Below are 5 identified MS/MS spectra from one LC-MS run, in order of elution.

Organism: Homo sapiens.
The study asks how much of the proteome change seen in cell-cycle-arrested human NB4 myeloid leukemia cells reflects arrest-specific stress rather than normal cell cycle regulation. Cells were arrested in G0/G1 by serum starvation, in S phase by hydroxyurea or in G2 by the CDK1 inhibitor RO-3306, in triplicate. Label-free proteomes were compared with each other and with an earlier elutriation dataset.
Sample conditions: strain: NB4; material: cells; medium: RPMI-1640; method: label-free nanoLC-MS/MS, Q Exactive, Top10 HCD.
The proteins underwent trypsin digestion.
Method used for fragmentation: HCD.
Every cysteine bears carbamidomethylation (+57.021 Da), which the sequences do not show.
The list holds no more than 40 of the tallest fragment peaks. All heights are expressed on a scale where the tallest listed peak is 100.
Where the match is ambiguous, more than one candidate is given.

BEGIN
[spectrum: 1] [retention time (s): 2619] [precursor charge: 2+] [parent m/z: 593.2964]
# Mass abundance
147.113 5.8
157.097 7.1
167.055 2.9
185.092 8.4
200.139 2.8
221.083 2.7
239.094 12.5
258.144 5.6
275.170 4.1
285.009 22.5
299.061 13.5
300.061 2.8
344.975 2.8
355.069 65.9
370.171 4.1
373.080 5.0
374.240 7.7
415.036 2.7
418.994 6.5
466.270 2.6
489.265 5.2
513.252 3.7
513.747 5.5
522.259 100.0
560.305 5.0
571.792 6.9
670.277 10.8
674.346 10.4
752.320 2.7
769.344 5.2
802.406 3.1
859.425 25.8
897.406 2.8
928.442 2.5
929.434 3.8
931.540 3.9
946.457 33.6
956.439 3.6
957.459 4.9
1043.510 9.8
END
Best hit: [Carbamyl]-VPSGQNADVQK, 99%
Mass error: -0.3 ppm
Intensity explained: 57%
Cleavages seen: 10 of 10
Residues the ladder does not order: none
Annotation:
147.113	y1+
157.097	internal PS-CO
185.092	internal PS
258.144	y2-NH3+
275.170	y2+
370.171	internal PSGQ
374.240	y3+
489.265	y4+
513.252	y10-H2O++
513.747	y10-NH3++
522.259	y10++
560.305	y5+
674.346	y6+
802.406	y7+
859.425	y8+
928.442	y9-H2O+
929.434	y9-NH3+
946.457	y9+
1043.510	y10+

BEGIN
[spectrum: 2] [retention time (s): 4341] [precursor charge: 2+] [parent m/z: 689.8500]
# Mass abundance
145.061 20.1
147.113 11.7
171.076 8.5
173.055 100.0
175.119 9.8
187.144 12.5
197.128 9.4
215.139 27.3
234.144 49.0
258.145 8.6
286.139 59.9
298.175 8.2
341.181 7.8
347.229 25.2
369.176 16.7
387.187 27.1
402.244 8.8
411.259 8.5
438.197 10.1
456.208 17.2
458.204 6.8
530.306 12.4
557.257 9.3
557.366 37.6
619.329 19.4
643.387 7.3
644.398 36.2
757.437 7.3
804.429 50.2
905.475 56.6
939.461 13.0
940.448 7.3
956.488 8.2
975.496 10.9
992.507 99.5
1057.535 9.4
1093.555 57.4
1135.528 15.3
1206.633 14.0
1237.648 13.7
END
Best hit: [Carbamyl]-ELTSTCSPIISK, 99%
Mass error: +3.2 ppm
Intensity explained: 82%
Cleavages seen: 10 of 11
Residues the ladder does not order: P8-I9
Annotation:
145.061	a1+
147.113	y1+
173.055	b1+
187.144	internal LT-CO
197.128	internal LT-H2O
215.139	internal LT
234.144	y2+
258.145	a2+
286.139	b2+
298.175	internal SPI
347.229	y3+
369.176	b3-H2O+
387.187	b3+
411.259	internal SPII
456.208	b4-H2O+
458.204	internal CSPI
557.257	b5-H2O+
557.366	y5+
644.398	y6+
804.429	y7+
905.475	y8+
992.507	y9+
1093.555	y10+
1206.633	y11+

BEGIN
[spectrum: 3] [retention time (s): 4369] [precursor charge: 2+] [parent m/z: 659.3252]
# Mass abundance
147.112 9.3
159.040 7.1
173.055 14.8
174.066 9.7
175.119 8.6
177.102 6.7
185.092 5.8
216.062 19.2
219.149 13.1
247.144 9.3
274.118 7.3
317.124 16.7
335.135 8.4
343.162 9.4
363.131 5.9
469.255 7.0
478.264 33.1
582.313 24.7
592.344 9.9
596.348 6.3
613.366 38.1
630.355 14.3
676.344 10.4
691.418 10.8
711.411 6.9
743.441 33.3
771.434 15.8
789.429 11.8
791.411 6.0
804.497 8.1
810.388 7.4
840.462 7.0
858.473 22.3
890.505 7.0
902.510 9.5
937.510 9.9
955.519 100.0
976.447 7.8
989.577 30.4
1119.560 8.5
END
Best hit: [Carbamyl]-DGFPSGTPALNAK, 99%
Mass error: -0.2 ppm
Intensity explained: 50%
Cleavages seen: 7 of 12
Residues the ladder does not order: G6-T7, P8-A12
Annotation:
147.112	y1+
159.040	b1+
185.092	internal PS
216.062	b2+
335.135	a3+
343.162	internal PSGT
363.131	b3+
469.255	y10-H2O++
478.264	y10++
613.366	y6+
771.434	y8+
840.462	y9-H2O+
858.473	y9+
937.510	y10-H2O+
955.519	y10+

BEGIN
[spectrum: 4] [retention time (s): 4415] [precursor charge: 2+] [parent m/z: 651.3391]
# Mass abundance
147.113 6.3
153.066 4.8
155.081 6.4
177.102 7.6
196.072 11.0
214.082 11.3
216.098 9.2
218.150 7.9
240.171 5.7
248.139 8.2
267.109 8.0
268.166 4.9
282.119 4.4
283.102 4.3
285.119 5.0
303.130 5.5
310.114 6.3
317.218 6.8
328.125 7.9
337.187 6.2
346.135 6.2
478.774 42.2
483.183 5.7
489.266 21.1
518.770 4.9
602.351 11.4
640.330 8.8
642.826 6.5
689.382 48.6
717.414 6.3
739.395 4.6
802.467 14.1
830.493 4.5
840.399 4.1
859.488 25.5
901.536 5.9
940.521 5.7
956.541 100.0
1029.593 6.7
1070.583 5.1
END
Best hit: [Carbamyl]-STNPGISIGDVAK, 99%
Mass error: +1.0 ppm
Intensity explained: 73%
Cleavages seen: 10 of 12
Residues the ladder does not order: S1-T2, G9-D10
Annotation:
147.113	y1+
155.081	internal PG
214.082	b2-H2O+
216.098	internal TN
218.150	y2+
268.166	internal PGI
317.218	y3+
328.125	b3-H2O+
346.135	b3+
478.774	y10++
483.183	b5-NH3+
489.266	y5+
602.351	y6+
642.826	precursor-NH3++
689.382	y7+
802.467	y8+
859.488	y9+
956.541	y10+
1070.583	y11+

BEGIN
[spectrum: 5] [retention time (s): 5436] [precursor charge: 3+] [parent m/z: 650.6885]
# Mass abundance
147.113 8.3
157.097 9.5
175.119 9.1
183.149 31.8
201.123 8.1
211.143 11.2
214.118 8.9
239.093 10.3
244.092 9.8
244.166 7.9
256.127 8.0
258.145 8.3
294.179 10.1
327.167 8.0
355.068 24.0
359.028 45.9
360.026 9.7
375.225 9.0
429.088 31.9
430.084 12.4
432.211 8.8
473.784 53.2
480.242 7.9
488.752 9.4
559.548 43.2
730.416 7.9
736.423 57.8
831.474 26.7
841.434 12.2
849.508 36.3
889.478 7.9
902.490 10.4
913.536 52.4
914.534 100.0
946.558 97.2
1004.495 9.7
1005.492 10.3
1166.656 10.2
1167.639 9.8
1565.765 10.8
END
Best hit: [Carbamyl]-KHSQFIGYPITLFVEK, 90%
Mass error: +1.3 ppm
Intensity explained: 37%
Cleavages seen: 7 of 15
Residues the ladder does not order: K1-I6, T11-F13, V14-E15
Annotation:
147.113	y1+
258.145	y2-H2O+
327.167	b5-H2O++
375.225	y3+
473.784	y8++
736.423	y6+
841.434	b7+
849.508	y7+
946.558	y8+
1004.495	b8+
1005.492	b8+ M+1
1166.656	y10+